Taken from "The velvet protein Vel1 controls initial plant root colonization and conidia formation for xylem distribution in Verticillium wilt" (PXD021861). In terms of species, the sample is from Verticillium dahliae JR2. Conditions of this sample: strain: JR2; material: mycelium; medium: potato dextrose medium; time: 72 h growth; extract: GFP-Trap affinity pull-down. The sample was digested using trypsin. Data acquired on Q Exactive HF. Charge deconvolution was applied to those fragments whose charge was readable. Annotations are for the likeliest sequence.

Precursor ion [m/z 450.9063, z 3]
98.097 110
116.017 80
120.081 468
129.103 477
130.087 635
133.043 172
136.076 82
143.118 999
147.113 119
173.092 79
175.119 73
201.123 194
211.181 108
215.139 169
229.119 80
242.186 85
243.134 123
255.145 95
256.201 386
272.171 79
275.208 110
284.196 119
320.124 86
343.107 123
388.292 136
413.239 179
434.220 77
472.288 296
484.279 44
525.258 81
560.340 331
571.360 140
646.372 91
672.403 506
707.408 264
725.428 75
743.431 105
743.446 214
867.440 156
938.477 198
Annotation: y1 +K at 147.113; y2 +K at 275.208; y3 +L at 388.292; y5 +GD at 560.340; y6 +F at 707.408; y7 +C(+57.02) at 867.440; y7^2 at 434.220; y8 +A at 938.477; b2 +(+57.02)-LL at 284.196; b3 +E at 413.239; b4 +A at 484.279; y1-H2O at 129.103; y1-NH3 at 130.087; y9-H2O^2 at 525.258; a1 at 143.118; a2 at 256.201; int. DL-CO at 201.123; int. LE-CO at 215.139; int. DL at 229.119; int. LK at 242.186; int. LE at 243.134; int. FGD at 320.124; immonium F at 120.081; immonium C(cam) at 133.043
Plausible peptides:
1. (+57.02)-LLEAC(+57.02)FGDLKK, probability 0.70
Measured neutral mass: 1349.697 Da